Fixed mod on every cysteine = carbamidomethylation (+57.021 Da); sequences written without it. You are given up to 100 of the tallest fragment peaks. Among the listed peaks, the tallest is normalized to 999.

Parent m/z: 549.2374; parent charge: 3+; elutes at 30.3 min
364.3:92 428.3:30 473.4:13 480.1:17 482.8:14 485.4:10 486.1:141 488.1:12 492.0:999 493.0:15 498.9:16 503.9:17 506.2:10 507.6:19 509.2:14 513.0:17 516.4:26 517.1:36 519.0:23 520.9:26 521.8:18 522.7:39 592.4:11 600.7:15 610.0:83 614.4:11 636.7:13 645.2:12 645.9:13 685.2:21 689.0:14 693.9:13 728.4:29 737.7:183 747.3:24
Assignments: y7^2 = 364.3 | b5 = 428.3 | y13-H2O^3 = 486.1 | y13^3 = 492.0 | y9^2 = 517.1 | y10^2 = 610.0 | y13^2 = 737.7
Call: GDPSAWSW[Dioxidation]GAEAHSR
Posterior probability: 75%
Also possible: GDPSAW[Dioxidation]SWGAEAHSR [10%]
Protein match: Zona pellucida sperm-binding protein 3 (ZP3, P79762); Location: 32-46; Precursor neutral mass: 1644.690 Da

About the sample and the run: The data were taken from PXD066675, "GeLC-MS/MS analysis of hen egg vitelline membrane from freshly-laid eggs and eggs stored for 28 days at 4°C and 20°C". Sample: Gallus gallus. Sample conditions: strain: Lohmann Tradition laying hens; material: egg vitelline membrane; time: 28 days storage; treatment: storage at 20 °C. Proteolytic enzyme: trypsin. Instrument: LTQ Orbitrap Velos. Low-resolution MS/MS; allow 0.5 m/z on fragment masses.